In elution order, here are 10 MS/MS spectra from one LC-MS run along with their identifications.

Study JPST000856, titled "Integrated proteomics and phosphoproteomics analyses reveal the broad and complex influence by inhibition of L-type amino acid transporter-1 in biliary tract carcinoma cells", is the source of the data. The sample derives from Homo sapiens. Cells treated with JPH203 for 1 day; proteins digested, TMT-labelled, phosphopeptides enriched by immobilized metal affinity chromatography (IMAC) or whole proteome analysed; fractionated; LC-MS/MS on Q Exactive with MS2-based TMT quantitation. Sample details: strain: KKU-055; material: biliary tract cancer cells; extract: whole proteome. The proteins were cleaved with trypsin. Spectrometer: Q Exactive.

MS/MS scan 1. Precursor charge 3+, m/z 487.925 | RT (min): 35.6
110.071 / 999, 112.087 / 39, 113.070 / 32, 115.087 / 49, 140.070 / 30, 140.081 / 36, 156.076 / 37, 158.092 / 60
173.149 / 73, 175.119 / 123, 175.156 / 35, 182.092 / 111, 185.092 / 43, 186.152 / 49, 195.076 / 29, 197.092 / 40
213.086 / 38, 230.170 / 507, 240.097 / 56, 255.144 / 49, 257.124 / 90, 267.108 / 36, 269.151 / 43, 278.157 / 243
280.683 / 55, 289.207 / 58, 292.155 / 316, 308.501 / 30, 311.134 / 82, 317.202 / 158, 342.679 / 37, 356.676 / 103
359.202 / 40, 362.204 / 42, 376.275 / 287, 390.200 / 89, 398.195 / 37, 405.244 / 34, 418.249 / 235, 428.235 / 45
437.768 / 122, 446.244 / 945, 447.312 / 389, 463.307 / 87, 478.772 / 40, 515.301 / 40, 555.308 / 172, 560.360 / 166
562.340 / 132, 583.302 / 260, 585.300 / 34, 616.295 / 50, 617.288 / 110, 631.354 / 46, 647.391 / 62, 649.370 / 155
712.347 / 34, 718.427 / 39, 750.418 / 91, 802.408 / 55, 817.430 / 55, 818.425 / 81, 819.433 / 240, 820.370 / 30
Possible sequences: {"[+229.1629]-SEHETSDAK[+229.1629]": 0.99}
Formula: C55[13C]8H102N14[15N]2O23 | Cleavages seen: 8 of 8 | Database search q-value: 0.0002 | Organism: Homo sapiens | Precursor neutral mass: 1460.753 Da
Annotation: 110.071 Imm-H | 230.170 whole tag | 267.108 EH internal | 289.207 a1 | 292.155 b3++ | 317.202 b1 | 356.676 b4++ | 376.275 y1 | 398.195 b5-H2O++ | 418.249 a2 | 428.235 b2-H2O | 446.244 b2 | 447.312 y2 | 555.308 a3 | 562.340 y3 | 583.302 b3 | 631.354 y4-H2O | 649.370 y4 | 712.347 b4 | 750.418 y5

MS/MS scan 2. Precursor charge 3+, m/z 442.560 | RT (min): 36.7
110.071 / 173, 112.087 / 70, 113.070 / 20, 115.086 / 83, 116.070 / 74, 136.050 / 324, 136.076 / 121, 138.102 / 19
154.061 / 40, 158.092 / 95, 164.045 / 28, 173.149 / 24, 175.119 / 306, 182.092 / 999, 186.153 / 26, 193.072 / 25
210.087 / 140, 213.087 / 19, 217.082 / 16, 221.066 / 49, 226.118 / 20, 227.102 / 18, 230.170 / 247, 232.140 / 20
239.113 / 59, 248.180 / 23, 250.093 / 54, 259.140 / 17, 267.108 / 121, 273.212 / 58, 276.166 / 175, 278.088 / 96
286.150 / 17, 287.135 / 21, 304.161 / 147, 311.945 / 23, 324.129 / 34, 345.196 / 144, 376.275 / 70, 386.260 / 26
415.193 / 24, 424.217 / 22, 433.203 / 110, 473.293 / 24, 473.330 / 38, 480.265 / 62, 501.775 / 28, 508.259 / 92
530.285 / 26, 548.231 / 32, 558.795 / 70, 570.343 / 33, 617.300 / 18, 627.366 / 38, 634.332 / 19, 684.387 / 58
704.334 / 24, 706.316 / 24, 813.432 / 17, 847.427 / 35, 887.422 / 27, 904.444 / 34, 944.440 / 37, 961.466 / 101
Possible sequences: {"[+229.1629]-DYPSSRDTR": 0.99}
Formula: C52[13C]4H89N16[15N]O20 | Cleavages seen: 4 of 8 | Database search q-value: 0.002 | Precursor neutral mass: 1324.658 Da
Annotation: 112.087 Imm-R-NH3 | 136.076 Imm-Y | 158.092 y1-NH3 | 175.119 y1 | 230.170 whole tag | 259.140 y2-NH3 | 276.166 y2 | 345.196 b1 | 480.265 a2 | 508.259 b2 | 617.300 y5-NH3 | 704.334 y6-NH3

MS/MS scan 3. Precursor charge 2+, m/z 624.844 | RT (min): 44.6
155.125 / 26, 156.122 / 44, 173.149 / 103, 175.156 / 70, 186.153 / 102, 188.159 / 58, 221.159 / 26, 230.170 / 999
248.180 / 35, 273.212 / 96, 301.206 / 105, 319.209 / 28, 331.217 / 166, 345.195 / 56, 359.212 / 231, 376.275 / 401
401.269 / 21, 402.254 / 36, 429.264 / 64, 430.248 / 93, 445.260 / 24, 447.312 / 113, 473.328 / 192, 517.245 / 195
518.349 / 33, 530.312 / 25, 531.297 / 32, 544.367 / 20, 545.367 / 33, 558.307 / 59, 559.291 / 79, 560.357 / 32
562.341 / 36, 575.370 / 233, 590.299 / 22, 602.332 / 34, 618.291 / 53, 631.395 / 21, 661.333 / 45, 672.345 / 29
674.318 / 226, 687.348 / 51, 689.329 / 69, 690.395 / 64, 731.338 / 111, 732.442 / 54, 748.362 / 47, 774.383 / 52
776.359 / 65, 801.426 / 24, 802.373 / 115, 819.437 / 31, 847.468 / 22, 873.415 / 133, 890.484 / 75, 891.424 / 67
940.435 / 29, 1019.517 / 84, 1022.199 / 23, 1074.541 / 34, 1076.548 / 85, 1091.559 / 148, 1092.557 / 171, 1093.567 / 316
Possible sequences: {"[+229.1629]-EAEDGAAK[+229.1629]": 0.99}
Formula: C47[13C]8H91N11[15N]2O19 | Cleavages seen: 7 of 7 | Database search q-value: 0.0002 | Organism: Homo sapiens | Precursor neutral mass: 1247.673 Da
Annotation: 230.170 whole tag | 331.217 a1 | 359.212 b1 | 376.275 y1 | 402.254 a2 | 430.248 b2 | 447.312 y2 | 518.349 y3 | 531.297 a3 | 559.291 b3 | 575.370 y4 | 674.318 b4 | 690.395 y5 | 731.338 b5 | 774.383 a6 | 801.426 y6-H2O | 802.373 b6 | 819.437 y6 | 873.415 b7 | 890.484 y7

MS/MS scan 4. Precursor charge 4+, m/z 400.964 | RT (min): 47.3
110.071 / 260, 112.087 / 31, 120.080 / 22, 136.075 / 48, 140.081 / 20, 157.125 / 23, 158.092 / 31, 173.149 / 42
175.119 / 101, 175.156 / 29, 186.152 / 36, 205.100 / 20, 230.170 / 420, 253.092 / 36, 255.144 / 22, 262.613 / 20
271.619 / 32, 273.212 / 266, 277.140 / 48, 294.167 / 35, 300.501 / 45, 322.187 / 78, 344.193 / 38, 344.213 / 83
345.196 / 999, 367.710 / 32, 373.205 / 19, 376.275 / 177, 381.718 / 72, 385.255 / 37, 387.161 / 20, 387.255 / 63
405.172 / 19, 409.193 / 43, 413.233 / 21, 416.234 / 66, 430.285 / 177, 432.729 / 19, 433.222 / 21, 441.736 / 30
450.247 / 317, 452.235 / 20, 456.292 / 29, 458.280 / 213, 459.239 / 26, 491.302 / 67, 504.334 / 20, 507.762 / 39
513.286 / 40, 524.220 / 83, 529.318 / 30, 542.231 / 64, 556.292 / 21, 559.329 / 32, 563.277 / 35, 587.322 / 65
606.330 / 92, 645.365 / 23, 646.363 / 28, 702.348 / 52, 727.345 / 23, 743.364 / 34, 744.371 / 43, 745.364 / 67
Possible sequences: {"[+229.1629]-DLEDHRDDK[+229.1629]": 0.99}
Formula: C61[13C]8H111N17[15N]2O24 | Cleavages seen: 8 of 8 | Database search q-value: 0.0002 | Organism: Homo sapiens | Precursor neutral mass: 1599.827 Da
Annotation: 110.071 Imm-H | 112.087 Imm-R-NH3 | 230.170 whole tag | 253.092 DH internal | 294.167 HR internal | 300.501 y5+++ | 345.196 b1 | 373.205 y4-NH3++ | 376.275 y1 | 381.718 y4++ | 387.161 RDD internal | 409.193 b8+++ | 430.285 a2 | 441.736 y5-NH3++ | 450.247 y5++ | 458.280 b2 | 491.302 y2 | 507.762 y6++ | 524.220 DHRD internal | 559.329 a3 | 563.277 y7-H2O++ | 587.322 b3 | 606.330 y3 | 702.348 b4

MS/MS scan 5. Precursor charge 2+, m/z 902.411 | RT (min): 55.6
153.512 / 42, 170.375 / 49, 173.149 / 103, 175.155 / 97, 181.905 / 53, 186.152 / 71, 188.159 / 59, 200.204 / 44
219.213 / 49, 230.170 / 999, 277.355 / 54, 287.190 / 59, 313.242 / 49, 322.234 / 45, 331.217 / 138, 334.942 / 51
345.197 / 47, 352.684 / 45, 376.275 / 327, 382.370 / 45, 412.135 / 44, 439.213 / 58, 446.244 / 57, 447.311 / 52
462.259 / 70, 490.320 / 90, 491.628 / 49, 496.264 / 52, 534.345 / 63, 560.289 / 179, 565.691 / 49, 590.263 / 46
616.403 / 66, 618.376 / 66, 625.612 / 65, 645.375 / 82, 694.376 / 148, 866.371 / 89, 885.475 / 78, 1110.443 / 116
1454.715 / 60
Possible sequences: {"[+229.1629]-TMSSDDEDC[+57.0215]SAK[+229.1629]": 0.99}
Formula: C65[13C]8H120N16[15N]2O30S2 | Cleavages seen: 7 of 11 | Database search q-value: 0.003 | Organism: Homo sapiens | Precursor neutral mass: 1802.807 Da
Annotation: 230.170 whole tag | 331.217 b1 | 376.275 y1 | 447.311 y2 | 462.259 b2 | 534.345 y3 | 694.376 y4 | 866.371 b6 | 1110.443 b8

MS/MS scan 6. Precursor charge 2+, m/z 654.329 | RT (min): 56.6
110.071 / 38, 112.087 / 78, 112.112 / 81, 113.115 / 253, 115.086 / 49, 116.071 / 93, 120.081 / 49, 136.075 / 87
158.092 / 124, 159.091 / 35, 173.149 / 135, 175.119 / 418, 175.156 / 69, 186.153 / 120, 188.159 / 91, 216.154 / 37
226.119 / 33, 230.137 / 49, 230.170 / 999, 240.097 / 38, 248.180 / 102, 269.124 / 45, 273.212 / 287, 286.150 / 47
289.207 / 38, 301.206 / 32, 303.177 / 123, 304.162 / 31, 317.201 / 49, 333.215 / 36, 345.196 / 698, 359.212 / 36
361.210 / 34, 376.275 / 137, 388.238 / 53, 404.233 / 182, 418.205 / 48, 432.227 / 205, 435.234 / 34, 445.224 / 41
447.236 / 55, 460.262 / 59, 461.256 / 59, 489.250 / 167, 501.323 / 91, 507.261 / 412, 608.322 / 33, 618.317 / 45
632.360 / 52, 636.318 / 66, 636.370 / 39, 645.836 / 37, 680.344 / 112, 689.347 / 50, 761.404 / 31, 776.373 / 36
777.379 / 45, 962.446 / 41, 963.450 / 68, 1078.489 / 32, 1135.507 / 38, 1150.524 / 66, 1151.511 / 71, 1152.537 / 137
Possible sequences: {"[+229.1629]-SAIMEENER": 0.90}
Formula: C50[13C]4H91N14[15N]O20S | Cleavages seen: 8 of 8 | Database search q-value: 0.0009 | Organism: Homo sapiens | Precursor neutral mass: 1306.643 Da
Annotation: 112.087 Imm-R-NH3 | 158.092 y1-NH3 | 175.119 y1 | 230.170 whole tag | 286.150 y2-H2O | 289.207 a1 | 304.162 y2 | 317.201 b1 | 388.238 b2 | 418.205 y3 | 501.323 b3 | 632.360 b4 | 761.404 b5

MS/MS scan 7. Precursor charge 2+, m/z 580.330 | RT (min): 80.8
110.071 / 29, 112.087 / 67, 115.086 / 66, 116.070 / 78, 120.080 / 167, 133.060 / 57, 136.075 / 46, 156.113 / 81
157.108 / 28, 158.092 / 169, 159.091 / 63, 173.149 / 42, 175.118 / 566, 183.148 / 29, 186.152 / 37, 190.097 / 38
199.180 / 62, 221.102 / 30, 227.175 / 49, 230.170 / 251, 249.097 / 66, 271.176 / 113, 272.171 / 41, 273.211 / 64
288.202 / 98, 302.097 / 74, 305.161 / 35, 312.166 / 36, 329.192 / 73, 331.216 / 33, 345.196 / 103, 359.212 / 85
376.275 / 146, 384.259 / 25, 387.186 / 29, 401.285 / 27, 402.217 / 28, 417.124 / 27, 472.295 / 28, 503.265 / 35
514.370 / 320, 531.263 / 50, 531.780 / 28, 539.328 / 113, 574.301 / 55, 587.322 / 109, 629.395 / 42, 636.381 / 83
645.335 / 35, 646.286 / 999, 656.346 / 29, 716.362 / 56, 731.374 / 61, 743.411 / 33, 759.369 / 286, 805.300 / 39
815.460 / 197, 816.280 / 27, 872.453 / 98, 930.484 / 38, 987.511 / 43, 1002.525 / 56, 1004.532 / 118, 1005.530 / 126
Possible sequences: {"[+229.1629]-DGEDIILR": 0.99}
Formula: C47[13C]4H87N12[15N]O17 | Cleavages seen: 7 of 7 | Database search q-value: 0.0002 | Organism: Homo sapiens | Precursor neutral mass: 1158.645 Da
Annotation: 112.087 Imm-R-NH3 | 157.108 y1-H2O | 158.092 y1-NH3 | 175.118 y1 | 199.180 II-CO internal | 227.175 II internal | 230.170 whole tag | 271.176 y2-NH3 | 288.202 y2 | 302.097 GED internal | 345.196 b1 | 384.259 y3-NH3 | 401.285 y3 | 402.217 b2 | 503.265 a3 | 514.370 y4 | 531.263 b3 | 629.395 y5 | 646.286 b4 | 731.374 a5 | 759.369 b5 | 815.460 y7 | 872.453 b6
Looks chimeric with: [+229.1629]-ELDEEGSDPPLPGR/3 at m/z 580.63, with 329.192 y3 | 472.295 b2 | 539.328 y5 | 587.322 b3 | 636.381 y6 | 716.362 b4

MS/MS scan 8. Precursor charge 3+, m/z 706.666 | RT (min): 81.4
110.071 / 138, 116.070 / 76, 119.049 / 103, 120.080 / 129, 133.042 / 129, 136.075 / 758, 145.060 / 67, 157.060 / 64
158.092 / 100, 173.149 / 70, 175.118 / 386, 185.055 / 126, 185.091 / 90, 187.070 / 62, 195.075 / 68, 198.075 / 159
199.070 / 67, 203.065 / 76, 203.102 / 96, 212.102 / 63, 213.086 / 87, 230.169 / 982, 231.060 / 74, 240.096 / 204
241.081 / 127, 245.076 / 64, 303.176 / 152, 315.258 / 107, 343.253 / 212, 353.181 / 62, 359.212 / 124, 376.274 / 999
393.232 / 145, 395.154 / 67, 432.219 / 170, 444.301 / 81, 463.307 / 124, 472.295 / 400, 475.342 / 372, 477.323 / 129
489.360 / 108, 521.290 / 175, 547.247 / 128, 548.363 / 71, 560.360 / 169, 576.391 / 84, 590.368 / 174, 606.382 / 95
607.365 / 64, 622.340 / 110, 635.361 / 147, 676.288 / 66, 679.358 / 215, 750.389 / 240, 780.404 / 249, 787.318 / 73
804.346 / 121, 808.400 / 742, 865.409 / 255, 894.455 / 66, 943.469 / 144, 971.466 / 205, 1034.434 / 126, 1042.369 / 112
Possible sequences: {"[+229.1629]-YQTGEYLTEQEDEQR": 0.99}
Formula: C87[13C]4H137N22[15N]O35 | Cleavages seen: 13 of 14 | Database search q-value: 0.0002 | Organism: Homo sapiens | Precursor neutral mass: 2116.976 Da
Annotation: 136.075 Imm-Y | 158.092 y1-NH3 | 175.118 y1 | 230.169 whole tag | 303.176 y2 | 393.232 b1 | 432.219 y3 | 521.290 b2 | 547.247 y4 | 622.340 b3 | 676.288 y5 | 679.358 b4 | 780.404 a5 | 787.318 y6-NH3 | 804.346 y6 | 808.400 b5 | 943.469 a6 | 971.466 b6 | 1034.434 y8

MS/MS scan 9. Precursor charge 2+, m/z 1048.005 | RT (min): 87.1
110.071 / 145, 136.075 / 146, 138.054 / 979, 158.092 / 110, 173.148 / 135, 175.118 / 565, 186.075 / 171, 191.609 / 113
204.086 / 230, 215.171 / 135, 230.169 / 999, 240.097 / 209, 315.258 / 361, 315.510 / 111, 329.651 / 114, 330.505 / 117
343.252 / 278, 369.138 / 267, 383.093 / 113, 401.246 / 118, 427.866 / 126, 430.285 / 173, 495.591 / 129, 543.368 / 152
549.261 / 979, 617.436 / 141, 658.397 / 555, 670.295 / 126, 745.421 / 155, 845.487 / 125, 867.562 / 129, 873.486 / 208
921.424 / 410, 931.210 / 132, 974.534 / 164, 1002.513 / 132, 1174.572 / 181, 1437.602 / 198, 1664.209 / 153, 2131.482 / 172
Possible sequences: {"[+229.1629]-LSLDSQEGDSGLDSGTER": 0.99}
Formula: C81[13C]4H140N23[15N]O37 | Cleavages seen: 9 of 17 | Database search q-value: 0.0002 | Organism: Homo sapiens | Precursor neutral mass: 2093.995 Da
Annotation: 158.092 y1-NH3 | 175.118 y1 | 230.169 whole tag | 315.258 a1 | 343.252 b1 | 430.285 b2 | 543.368 b3 | 549.261 y5 | 658.397 b4 | 745.421 b5 | 845.487 a6 | 873.486 b6 | 921.424 y9 | 1174.572 b9 | 1437.602 y14

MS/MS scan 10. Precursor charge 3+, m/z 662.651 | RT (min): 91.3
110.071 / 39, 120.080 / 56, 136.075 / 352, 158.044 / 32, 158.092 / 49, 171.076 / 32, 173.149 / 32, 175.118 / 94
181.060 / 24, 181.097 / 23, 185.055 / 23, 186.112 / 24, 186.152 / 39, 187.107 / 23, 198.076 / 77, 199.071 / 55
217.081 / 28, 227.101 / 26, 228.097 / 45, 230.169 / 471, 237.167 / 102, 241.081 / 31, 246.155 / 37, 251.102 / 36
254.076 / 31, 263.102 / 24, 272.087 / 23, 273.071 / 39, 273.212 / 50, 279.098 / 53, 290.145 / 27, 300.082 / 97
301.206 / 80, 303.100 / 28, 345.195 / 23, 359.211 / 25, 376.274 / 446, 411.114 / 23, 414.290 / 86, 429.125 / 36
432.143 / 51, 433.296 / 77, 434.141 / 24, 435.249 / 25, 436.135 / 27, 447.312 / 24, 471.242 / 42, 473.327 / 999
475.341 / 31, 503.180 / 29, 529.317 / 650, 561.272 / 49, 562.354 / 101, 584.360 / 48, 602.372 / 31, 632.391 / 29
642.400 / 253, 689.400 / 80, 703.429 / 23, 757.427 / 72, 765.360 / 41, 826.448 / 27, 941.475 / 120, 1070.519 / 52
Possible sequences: {"[+229.1629]-ALDIDS[+79.9663]DEESEPK[+229.1629]": 0.99}
Formula: C75[13C]8H135N16[15N]2O35P | Cleavages seen: 9 of 12 | Organism: Homo sapiens | Precursor neutral mass: 1984.931 Da
Annotation: 199.071 ES-H2O internal | 217.081 ES internal | 227.101 EP internal | 230.169 whole tag | 237.167 y2++ | 273.212 a1 | 301.206 b1 | 376.274 y1 | 414.290 b2 | 473.327 y2 | 529.317 b3 | 584.360 y3-H2O | 602.372 y3 | 642.400 b4 | 689.400 y4 | 757.427 b5 | 826.448 b6-H3PO4 | 941.475 b7-H3PO4 | 1070.519 b8-H3PO4